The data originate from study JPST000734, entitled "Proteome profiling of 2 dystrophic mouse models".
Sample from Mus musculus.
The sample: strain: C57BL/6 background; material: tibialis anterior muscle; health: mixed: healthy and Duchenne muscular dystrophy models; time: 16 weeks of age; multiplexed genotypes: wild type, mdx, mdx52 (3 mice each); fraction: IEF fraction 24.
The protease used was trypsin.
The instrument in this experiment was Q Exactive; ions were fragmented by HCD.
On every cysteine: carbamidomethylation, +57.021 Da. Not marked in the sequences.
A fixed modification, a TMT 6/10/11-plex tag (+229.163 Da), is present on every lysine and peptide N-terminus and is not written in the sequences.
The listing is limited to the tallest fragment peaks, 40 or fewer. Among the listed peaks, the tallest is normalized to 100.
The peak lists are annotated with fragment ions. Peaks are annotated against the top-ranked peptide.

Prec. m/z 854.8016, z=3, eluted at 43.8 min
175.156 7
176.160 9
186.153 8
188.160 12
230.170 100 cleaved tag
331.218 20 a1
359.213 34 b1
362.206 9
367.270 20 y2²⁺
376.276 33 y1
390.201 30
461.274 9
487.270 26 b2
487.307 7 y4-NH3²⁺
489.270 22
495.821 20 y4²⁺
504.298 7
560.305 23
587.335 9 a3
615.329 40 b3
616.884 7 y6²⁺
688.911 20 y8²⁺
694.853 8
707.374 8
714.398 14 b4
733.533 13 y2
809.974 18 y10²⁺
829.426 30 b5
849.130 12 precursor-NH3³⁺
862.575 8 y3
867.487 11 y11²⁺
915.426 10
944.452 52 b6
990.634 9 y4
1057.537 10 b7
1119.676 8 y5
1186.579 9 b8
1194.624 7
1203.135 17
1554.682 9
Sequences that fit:
#1 EQQVDDLEGSLEQEKK | 99%
Modified residues: only the fixed ones | Elemental formula: C101[13C]12H187N24[15N]3O39 | Calculated mass: 2561.3793 Da | Precursor error: +1.4 ppm | Explained intensity: 73% | Bond coverage: 14 of 15 | Termini: one end was not made by the enzyme | Stretches of unproven order: G9-S10